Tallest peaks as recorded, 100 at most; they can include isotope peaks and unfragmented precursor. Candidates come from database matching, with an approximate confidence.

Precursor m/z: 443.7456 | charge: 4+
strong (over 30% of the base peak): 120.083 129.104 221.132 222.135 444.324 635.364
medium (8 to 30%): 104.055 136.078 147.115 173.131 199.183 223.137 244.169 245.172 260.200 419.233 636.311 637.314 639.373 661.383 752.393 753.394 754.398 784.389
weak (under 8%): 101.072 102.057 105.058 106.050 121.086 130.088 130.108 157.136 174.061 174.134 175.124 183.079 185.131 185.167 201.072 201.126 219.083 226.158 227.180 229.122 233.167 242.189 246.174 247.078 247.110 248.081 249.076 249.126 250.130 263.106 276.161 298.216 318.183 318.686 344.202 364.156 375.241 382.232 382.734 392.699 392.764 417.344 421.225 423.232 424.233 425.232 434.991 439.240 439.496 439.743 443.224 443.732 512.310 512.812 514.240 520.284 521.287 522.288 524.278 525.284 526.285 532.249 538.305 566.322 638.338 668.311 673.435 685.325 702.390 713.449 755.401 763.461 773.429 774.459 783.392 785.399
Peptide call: QYKEEAFLKPYSLR
Posterior probability: 90%
Calculated mass: 1770.9305 Da
Precursor mass error: +12.9 ppm
Matched intensity: 15%
Protein's organism: Carnobacterium maltaromaticum
Explained peaks:
  101.072 a1
  102.057 immonium E
  120.083 immonium F
  121.086 immonium F isotope
  136.078 immonium Y
  175.124 y1
  318.183 y5++
  318.686 y5++ isotope
  375.241 y3
  382.232 y6++
  382.734 y6++ isotope
  439.240 parent-H2O++++
  512.310 y8++
  512.812 y8++ isotope
  532.249 b4-NH3
  538.305 y4
  635.364 y5
  763.461 y6

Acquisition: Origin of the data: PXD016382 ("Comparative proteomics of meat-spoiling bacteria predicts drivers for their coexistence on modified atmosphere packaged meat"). Peptides were produced with trypsin as the protease. The mass spectrometer used was Q Exactive HF-X, with HCD as the fragmentation method.